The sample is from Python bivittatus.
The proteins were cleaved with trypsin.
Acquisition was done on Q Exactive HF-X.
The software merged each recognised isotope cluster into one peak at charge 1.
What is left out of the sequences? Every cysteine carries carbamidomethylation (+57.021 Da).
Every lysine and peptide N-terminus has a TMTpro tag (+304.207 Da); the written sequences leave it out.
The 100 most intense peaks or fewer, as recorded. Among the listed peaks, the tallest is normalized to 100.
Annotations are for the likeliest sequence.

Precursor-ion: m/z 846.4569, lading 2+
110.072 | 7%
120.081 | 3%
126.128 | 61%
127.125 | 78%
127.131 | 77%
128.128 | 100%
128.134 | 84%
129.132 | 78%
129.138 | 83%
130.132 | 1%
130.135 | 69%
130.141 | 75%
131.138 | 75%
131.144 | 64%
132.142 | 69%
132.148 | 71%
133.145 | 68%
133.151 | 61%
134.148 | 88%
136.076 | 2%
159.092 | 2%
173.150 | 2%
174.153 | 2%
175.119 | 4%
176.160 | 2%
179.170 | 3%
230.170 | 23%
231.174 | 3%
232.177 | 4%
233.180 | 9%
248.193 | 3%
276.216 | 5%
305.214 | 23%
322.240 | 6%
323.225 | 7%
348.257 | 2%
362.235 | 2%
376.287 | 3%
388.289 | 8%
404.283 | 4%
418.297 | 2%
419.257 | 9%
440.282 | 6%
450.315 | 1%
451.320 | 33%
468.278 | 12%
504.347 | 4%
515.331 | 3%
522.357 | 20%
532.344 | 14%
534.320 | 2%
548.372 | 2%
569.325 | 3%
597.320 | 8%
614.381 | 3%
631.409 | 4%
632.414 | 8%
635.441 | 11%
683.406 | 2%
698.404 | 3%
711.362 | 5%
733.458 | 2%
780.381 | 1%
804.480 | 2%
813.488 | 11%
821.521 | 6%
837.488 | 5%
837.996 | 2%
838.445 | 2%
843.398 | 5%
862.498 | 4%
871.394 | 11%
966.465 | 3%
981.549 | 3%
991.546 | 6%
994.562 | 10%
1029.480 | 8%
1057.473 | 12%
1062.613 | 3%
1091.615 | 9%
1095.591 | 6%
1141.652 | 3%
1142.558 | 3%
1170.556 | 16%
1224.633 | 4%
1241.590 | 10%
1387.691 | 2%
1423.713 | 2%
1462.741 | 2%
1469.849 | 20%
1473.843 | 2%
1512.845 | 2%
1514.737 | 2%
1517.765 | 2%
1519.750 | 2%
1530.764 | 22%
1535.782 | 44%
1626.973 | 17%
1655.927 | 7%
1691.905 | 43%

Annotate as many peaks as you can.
[(451.320, "y1"), (522.357, "y2"), (635.441, "y3"), (821.521, "y4"), (981.549, "y5"), (1095.591, "y6"), (1224.633, "y7"), (468.278, "b1"), (597.320, "b2"), (711.362, "b3"), (871.394, "b4"), (1057.473, "b5"), (1170.556, "b6"), (1241.590, "b7"), (504.347, "y2-H2O"), (440.282, "a1"), (569.325, "a2"), (843.398, "a4"), (1029.480, "a5"), (1142.558, "a6"), (1691.905, "prec"), (136.076, "imm(Y)"), (159.092, "imm(W)"), (305.214, "intact tag"), (126.128, "reporter ion"), (127.125, "reporter ion"), (127.131, "reporter ion"), (128.128, "reporter ion"), (128.134, "reporter ion"), (129.132, "reporter ion"), (129.138, "reporter ion"), (130.132, "reporter ion"), (130.135, "reporter ion"), (130.141, "reporter ion"), (131.138, "reporter ion"), (131.144, "reporter ion"), (132.142, "reporter ion"), (132.148, "reporter ion"), (133.145, "reporter ion"), (133.151, "reporter ion"), (134.148, "reporter ion")]

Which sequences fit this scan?
1. YENCWLAK (0.99)

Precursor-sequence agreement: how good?
m/z calculated: 846.4572. Resulting error: -0.3 ppm.